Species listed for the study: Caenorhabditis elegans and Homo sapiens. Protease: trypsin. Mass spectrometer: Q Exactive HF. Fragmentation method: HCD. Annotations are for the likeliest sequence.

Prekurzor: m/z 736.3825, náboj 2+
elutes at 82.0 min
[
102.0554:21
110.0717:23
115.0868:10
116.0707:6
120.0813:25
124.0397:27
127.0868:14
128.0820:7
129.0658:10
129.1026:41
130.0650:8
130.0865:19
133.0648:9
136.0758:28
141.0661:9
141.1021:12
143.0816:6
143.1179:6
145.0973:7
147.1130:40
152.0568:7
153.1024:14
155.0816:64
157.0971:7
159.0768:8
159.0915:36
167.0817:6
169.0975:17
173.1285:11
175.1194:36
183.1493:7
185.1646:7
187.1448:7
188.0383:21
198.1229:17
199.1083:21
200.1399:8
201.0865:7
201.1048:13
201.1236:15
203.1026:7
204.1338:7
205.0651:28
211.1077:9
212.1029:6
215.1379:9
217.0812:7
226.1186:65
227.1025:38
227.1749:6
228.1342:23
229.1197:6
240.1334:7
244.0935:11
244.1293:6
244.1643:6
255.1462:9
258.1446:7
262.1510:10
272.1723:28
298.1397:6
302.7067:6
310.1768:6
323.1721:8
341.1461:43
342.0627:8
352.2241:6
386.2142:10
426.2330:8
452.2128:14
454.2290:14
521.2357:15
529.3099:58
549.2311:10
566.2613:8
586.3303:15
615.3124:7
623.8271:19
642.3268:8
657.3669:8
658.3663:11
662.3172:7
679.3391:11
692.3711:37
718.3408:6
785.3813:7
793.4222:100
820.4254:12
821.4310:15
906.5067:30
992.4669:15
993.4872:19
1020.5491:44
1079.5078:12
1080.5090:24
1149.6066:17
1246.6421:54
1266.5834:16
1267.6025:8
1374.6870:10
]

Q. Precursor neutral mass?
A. Evaluating 2 × (m/z − 1.00728) gives 1470.750 Da.

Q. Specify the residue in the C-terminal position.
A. R (arginine).

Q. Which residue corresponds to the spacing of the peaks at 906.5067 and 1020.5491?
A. With a residue mass of 114.0429, asparagine (N) matches the gap of 114.0424.

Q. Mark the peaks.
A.
175.1194 y1+ +R
262.1510 y2+ +S
529.3099 y5+ +PAV
692.3711 y6+ +Y
793.4222 y7+ +T
906.5067 y8+ +I
1020.5491 y9+ +N
1246.6421 y11+ +PE
623.8271 y11++
155.0816 b2+ +PG
226.1186 b3+ +A
323.1721 b4+ +P
452.2128 b5+ +E
566.2613 b6+ +N
679.3391 b7+ +I
615.3124 y11-NH3++
549.2311 b6-NH3+
662.3172 b7-NH3+
127.0868 a2+
198.1229 a3+
240.1334 int(AVS-H2O)
258.1446 int(AVS)
298.1397 int(APE)
341.1461 int(PEN)
454.2290 int(PENI)
718.3408 int(PENITY)
102.0554 imm E
136.0758 imm Y

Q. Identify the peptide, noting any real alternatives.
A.
  PGAPENITYPAVSR (0.99)

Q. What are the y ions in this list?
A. y1, y2, y5, y6, y7, y8, y9 and y11.

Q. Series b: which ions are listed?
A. b2, b3, b4, b5, b6 and b7.

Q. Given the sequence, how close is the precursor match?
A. The m/z calculates to 736.3806, so the error is +2.5 ppm.